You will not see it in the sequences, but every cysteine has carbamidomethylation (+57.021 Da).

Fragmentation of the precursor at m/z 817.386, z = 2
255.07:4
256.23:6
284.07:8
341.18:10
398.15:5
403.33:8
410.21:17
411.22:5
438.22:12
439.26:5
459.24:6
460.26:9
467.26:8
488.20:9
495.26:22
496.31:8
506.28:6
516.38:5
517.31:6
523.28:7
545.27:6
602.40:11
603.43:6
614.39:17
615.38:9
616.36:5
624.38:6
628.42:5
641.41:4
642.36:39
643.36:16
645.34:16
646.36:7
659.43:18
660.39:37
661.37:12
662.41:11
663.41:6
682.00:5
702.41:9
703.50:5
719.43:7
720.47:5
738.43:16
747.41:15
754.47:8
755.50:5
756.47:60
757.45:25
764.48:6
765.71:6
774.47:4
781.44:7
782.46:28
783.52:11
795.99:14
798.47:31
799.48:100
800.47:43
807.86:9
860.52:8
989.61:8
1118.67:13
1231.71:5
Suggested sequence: [Carbamyl]-DIMIEELSHFSNR (0.75)
Fragment annotation: y4 at 523.28, y5 at 660.39, y6 at 747.41, y7 at 860.52, y8 at 989.61, y8²⁺ at 495.26, y9 at 1118.67, y10 at 1231.71, y11²⁺ at 682.00, y12²⁺ at 738.43, b3 at 403.33, b4 at 516.38, b5 at 645.34, b6 at 774.47, y4-NH3 at 506.28, y5-H2O at 642.36, b6-H2O at 756.47, a4 at 488.20, b5+i at 646.36, y5+i at 661.37, b6-H2O+i at 757.45

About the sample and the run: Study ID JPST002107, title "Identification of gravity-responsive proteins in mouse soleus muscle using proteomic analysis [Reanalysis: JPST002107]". The sample material stems from Mus musculus. Experimental condition: strain: C57BL/6J; material: soleus muscle; treatment: hindlimb unloading. The protein sample was treated with trypsin for digestion. Data acquired on LTQ Orbitrap Elite. Expect fragment mass errors of up to 0.5 m/z.